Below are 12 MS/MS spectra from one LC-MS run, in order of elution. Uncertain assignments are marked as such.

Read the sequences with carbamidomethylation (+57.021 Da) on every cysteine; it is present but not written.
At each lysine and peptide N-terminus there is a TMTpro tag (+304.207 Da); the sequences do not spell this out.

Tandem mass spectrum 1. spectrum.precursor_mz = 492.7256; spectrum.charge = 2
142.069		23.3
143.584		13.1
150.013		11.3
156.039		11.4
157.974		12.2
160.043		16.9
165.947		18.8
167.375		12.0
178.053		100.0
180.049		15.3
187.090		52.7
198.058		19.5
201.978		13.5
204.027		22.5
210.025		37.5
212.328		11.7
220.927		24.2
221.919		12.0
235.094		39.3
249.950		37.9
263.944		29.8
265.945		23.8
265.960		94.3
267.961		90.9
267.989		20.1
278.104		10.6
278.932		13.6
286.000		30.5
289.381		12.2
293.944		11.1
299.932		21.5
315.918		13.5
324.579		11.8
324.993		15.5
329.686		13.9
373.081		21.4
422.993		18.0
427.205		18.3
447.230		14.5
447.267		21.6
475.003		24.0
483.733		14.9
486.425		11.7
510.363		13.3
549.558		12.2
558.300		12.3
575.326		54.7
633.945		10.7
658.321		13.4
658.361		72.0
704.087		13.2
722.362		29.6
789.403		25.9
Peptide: unassigned
Observed mass: 983.437 Da

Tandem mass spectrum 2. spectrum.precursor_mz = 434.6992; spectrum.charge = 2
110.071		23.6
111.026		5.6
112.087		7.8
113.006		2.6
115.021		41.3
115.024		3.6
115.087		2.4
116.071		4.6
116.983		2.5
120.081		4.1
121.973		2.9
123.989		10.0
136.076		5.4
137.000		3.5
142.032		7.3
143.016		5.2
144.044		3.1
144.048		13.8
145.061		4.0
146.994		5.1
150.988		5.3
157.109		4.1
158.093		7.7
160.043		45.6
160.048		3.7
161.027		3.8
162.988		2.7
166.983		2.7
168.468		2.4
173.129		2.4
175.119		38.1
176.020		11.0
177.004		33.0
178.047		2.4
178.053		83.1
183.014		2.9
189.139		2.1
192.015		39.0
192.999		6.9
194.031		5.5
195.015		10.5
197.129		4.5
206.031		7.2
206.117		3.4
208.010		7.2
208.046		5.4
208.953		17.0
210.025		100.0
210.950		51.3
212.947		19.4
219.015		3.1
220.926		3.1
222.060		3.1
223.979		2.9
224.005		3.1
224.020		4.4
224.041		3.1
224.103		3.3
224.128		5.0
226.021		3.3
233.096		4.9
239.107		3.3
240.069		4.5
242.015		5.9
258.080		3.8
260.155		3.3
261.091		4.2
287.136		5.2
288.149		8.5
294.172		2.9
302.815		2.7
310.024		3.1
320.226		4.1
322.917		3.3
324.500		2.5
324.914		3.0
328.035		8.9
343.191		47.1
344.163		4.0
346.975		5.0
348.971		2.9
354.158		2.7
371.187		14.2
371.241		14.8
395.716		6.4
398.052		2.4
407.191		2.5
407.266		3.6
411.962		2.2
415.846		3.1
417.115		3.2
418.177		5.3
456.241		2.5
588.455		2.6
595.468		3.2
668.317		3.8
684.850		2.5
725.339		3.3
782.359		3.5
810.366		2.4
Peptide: no reliable match
Observed mass: 867.384 Da

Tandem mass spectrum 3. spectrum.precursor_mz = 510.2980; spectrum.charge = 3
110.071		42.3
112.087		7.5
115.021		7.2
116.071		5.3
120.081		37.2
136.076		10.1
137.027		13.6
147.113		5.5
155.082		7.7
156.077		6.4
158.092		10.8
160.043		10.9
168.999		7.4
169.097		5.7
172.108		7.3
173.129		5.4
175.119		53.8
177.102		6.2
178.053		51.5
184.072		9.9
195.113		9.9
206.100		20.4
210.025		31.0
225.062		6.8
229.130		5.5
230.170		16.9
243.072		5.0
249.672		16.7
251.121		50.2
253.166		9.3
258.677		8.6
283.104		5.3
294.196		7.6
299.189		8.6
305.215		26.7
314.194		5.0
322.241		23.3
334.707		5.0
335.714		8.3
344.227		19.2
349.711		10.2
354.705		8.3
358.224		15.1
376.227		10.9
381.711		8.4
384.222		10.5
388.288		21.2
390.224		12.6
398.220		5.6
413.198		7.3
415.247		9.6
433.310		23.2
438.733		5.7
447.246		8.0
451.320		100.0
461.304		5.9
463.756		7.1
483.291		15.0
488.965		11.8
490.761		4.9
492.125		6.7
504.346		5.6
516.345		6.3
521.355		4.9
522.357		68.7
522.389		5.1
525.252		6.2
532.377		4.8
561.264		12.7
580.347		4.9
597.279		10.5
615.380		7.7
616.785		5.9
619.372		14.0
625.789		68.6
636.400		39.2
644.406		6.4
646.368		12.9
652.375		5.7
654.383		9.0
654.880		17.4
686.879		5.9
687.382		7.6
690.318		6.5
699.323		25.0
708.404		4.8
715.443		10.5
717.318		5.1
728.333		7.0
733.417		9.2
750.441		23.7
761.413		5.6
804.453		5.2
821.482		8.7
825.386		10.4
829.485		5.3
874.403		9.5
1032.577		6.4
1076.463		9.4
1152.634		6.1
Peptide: unknown
Observed mass: 1527.872 Da

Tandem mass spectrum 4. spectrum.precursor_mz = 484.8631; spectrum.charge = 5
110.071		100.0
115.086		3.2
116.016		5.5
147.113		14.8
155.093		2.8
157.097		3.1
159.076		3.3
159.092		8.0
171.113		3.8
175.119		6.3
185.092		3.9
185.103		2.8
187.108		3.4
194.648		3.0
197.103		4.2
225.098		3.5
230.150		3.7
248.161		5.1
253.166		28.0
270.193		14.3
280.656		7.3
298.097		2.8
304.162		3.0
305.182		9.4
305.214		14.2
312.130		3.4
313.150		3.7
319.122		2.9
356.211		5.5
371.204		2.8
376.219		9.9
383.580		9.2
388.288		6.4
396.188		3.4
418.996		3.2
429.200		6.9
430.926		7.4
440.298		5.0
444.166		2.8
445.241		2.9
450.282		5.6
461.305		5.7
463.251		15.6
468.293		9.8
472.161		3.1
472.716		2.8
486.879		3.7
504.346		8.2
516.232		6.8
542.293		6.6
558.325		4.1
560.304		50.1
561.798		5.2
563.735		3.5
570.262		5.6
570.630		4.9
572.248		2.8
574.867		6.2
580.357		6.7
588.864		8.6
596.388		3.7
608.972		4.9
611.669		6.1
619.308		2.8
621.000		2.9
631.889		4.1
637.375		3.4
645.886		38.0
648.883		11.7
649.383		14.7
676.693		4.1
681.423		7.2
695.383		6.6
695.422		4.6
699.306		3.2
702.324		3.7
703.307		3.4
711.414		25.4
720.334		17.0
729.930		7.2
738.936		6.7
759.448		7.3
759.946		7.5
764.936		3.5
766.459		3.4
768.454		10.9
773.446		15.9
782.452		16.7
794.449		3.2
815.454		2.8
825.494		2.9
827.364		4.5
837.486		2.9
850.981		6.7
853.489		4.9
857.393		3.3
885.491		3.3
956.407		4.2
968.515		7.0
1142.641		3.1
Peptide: no confident match
Observed mass: 2419.279 Da

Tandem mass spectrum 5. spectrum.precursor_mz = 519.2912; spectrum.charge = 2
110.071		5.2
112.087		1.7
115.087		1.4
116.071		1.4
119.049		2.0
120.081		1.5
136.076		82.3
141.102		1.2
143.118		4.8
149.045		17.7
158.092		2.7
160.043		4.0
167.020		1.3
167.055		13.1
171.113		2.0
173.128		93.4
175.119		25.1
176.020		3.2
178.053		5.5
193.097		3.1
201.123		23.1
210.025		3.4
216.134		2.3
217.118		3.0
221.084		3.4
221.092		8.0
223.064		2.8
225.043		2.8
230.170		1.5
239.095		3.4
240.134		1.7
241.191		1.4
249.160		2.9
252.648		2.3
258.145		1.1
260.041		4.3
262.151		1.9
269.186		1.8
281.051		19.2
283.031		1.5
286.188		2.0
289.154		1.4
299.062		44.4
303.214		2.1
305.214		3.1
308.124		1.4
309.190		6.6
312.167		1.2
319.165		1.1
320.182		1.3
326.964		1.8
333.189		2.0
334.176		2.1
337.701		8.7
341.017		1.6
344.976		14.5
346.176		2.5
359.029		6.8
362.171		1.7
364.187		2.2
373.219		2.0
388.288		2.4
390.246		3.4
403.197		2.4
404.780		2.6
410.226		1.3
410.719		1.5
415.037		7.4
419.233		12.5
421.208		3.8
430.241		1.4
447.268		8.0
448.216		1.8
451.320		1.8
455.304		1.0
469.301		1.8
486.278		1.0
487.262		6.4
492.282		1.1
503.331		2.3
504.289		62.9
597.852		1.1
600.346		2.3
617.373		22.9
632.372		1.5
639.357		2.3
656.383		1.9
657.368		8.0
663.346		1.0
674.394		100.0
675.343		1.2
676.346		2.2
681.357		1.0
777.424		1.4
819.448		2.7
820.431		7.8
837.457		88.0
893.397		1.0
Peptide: none found
Observed mass: 1036.568 Da

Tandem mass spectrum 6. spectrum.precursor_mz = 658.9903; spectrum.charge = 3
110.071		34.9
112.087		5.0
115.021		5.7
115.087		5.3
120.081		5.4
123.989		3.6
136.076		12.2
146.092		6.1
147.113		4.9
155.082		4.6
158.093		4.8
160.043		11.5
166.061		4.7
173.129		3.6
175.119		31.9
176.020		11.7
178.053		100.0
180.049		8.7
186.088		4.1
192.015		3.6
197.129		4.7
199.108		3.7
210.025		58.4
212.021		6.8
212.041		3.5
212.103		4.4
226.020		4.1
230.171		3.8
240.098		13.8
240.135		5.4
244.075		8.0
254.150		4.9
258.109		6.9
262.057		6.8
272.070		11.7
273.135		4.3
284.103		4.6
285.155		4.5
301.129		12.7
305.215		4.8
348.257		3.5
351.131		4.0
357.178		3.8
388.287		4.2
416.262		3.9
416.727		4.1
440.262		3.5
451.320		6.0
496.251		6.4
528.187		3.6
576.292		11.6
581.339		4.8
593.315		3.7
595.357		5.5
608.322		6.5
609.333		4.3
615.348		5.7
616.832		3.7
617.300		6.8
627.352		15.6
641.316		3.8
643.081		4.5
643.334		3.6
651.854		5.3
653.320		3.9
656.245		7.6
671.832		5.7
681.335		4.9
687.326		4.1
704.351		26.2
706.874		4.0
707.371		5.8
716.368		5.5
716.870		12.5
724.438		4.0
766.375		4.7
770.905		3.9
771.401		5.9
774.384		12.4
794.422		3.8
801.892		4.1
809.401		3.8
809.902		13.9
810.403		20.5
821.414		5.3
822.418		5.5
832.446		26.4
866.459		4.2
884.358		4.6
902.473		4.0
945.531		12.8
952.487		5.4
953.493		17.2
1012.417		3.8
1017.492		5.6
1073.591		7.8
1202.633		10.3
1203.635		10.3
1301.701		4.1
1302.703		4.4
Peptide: no reliable match
Observed mass: 1973.949 Da

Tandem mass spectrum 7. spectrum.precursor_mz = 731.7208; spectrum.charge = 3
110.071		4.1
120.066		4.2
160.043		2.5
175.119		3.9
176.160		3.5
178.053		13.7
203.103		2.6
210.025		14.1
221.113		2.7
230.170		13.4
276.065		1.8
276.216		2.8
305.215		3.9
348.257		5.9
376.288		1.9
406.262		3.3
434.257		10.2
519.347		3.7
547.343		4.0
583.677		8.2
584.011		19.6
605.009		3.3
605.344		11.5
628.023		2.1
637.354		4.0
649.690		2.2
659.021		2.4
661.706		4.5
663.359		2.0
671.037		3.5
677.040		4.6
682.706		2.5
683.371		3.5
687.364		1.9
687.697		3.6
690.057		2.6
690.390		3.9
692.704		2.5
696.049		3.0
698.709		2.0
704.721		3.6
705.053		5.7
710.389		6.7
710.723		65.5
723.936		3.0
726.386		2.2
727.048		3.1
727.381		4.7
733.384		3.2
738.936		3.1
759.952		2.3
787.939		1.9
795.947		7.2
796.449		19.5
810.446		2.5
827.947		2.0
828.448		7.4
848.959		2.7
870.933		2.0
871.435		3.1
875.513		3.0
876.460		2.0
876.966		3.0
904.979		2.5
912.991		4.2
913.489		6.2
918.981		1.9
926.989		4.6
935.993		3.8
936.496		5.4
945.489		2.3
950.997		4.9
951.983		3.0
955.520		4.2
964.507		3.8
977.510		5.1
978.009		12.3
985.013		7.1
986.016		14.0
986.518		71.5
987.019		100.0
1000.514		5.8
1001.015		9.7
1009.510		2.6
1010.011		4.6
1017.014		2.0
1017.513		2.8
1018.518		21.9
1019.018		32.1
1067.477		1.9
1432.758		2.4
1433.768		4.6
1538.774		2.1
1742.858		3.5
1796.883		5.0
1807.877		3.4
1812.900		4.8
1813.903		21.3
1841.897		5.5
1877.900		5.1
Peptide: no confident match
Observed mass: 2192.141 Da

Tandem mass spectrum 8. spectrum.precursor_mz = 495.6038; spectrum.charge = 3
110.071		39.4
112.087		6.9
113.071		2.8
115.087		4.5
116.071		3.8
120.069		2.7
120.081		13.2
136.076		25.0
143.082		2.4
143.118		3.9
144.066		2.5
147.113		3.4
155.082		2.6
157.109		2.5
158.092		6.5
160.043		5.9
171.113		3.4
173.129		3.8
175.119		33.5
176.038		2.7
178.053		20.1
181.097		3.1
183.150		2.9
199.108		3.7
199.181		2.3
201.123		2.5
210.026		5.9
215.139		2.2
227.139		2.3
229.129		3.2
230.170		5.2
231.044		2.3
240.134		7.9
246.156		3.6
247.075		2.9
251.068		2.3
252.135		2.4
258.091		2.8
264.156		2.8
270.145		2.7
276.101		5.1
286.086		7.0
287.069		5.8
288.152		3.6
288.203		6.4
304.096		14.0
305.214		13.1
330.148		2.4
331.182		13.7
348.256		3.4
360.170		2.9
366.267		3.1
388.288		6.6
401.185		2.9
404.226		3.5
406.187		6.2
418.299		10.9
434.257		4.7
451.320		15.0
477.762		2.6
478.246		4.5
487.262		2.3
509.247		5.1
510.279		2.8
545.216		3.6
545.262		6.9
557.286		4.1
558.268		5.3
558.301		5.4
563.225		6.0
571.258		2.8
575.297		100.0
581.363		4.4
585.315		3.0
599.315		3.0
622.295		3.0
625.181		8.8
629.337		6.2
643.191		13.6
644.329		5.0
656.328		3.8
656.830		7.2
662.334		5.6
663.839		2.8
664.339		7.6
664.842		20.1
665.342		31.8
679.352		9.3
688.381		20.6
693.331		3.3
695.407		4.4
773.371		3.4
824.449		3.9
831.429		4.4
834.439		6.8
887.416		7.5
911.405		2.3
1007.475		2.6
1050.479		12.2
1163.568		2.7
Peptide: LYNEVRACR
Estimated confidence: 80%
Could also be: none of these (20%)
Observed mass: 1483.790 Da
Labelled peaks:
ion	m/z
immonium R-NH3	112.087
immonium Y	136.076
y1-H2O	157.109
y1-NH3	158.092
y1	175.119
intact tag	305.214
y5++	331.182
y3	406.187
b1	418.299
y4-NH3	545.262
b2	581.363
y5-NH3	644.329
b3	695.407
y6-NH3	773.371
b4	824.449
y7-NH3	887.416
y8-NH3	1050.479

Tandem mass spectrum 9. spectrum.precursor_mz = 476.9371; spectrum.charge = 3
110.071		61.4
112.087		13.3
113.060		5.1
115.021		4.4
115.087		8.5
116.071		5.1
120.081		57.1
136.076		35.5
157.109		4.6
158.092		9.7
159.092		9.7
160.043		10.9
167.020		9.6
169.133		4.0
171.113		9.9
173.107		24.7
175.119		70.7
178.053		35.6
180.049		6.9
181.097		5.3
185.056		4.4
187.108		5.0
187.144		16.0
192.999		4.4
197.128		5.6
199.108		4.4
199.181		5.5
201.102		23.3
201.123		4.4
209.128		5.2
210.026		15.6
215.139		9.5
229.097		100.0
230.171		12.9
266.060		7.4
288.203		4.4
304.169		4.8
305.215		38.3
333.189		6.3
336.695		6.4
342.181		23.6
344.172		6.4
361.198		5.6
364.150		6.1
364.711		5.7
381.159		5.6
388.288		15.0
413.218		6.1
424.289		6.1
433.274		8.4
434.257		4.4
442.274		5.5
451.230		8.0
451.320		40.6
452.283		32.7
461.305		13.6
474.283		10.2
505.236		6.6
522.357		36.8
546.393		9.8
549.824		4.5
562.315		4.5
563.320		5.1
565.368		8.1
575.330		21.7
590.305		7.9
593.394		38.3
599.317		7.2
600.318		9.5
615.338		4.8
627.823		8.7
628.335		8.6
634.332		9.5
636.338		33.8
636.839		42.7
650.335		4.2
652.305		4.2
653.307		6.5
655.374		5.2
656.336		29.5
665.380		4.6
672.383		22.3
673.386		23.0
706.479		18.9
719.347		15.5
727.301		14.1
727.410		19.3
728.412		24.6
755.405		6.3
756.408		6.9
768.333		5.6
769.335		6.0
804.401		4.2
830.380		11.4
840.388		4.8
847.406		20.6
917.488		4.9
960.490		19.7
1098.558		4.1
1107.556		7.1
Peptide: FIQERFER
Estimated confidence: 90%
Could also be: nothing close
Calculated monoisotopic mass: 1427.7846 Da
Precursor mass error: +3.4 ppm
Organism: Mus musculus
Observed mass: 1427.789 Da
Residues whose order the peaks leave open: Q3-E4
Labelled peaks:
ion	m/z
immonium R-NH3	112.087
immonium F	120.081
y1-H2O	157.109
y1-NH3	158.092
y1	175.119
y4++	304.169
intact tag	305.215
a1	424.289
y3	451.230
b1	452.283
b6++	563.320
b2	565.368
y4-NH3	590.305
y5-NH3	719.347
y6-NH3	847.406
y7-NH3	960.490

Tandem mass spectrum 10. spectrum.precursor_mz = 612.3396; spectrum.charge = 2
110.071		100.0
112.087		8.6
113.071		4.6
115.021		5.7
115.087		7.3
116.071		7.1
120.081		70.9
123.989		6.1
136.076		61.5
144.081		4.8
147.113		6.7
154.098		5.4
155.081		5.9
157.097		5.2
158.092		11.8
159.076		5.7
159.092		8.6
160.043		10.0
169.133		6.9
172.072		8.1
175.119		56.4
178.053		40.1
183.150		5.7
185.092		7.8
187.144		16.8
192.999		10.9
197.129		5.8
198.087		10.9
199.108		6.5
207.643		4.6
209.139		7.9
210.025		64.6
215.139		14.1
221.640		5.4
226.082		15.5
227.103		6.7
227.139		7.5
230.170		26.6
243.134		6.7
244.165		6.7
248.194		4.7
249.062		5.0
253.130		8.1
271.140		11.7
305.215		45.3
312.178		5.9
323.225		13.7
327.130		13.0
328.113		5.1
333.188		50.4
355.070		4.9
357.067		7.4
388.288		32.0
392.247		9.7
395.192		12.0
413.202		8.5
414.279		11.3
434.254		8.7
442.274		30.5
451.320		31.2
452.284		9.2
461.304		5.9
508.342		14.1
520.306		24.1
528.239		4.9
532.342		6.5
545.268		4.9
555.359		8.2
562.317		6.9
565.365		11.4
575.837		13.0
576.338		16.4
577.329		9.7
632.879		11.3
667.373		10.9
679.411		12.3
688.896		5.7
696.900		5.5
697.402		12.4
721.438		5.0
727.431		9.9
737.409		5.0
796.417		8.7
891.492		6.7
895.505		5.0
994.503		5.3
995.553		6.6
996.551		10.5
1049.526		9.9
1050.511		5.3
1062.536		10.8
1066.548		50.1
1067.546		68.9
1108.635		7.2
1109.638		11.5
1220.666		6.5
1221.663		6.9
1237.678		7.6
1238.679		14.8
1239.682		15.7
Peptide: not identified
Observed mass: 1222.665 Da

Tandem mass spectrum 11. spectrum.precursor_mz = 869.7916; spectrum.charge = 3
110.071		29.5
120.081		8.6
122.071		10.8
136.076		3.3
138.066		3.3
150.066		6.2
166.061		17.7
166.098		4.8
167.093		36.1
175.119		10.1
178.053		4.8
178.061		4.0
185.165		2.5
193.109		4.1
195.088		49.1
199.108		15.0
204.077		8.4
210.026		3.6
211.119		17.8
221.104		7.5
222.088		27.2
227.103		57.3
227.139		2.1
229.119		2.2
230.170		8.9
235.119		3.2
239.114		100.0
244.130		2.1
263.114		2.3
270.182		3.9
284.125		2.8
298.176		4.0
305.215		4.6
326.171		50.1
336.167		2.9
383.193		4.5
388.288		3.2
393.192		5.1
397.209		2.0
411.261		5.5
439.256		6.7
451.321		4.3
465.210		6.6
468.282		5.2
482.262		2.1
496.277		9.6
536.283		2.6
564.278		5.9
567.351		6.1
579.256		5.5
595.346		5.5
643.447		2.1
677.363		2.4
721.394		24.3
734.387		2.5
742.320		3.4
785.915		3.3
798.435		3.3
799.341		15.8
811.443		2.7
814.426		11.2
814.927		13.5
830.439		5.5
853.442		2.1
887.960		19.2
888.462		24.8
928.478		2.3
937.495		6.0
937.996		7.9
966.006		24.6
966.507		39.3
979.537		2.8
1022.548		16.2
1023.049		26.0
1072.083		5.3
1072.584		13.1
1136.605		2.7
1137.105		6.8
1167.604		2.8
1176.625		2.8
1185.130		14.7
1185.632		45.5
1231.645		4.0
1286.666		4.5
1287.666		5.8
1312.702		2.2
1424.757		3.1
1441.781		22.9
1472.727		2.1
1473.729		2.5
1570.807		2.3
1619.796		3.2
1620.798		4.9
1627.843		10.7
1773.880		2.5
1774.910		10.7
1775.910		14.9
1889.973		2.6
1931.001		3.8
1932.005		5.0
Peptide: unknown
Observed mass: 2606.353 Da

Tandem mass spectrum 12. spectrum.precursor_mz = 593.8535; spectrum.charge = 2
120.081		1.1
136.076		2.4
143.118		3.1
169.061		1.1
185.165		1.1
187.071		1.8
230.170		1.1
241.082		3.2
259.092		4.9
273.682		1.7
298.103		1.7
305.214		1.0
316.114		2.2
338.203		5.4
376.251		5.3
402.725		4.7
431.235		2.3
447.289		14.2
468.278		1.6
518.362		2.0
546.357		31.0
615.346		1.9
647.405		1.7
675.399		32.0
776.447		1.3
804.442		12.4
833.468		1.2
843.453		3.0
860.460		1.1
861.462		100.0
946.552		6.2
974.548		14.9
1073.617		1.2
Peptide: no reliable match
Observed mass: 1185.692 Da

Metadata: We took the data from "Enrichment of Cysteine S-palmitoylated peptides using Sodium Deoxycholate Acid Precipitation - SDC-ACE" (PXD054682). Species in the dataset: Acyrthosiphon pisum and Mus musculus. The protein sample was treated with trypsin for digestion. Fragmented by HCD.